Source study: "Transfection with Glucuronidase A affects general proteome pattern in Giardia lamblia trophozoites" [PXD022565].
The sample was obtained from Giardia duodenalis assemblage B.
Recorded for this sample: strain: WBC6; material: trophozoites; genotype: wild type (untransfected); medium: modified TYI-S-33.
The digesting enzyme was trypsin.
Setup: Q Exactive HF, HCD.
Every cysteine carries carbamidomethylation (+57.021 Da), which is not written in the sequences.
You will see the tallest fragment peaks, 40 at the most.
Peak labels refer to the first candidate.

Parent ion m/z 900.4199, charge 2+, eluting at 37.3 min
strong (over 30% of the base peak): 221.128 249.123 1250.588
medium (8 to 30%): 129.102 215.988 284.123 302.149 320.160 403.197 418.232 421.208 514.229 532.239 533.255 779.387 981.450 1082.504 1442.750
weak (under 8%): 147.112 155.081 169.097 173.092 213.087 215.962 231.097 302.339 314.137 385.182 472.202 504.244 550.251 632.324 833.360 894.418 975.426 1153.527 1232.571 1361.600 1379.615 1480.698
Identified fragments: 147.112 [y1]; 418.232 [y4]; 533.255 [y5]; 632.324 [y6]; 779.387 [y7]; 894.418 [y8]; 981.450 [y9]; 1082.504 [y10]; 1153.527 [y11]; 1250.588 [y12]; 249.123 [b2]; 320.160 [b3]; 421.208 [b4]; 550.251 [b5]; 129.102 [y1-H2O]; 1232.571 [y12-H2O]; 302.149 [b3-H2O]; 403.197 [b4-H2O]; 532.239 [b5-H2O]; 221.128 [a2]; 155.081 [internal-AT-H2O]; 169.097 [internal-PA]; 173.092 [internal-AT]; 213.087 [internal-TE-H2O]; 231.097 [internal-TE]; 472.202 [internal-PATSD]
Peptide call: TFATEPATSDFVDAAEK (99%)
Formula: C79H118N18O30
Theoretical neutral mass: 1798.8261 Da
Error: -0.5 ppm
Backbone bonds with an ion: 13 of 16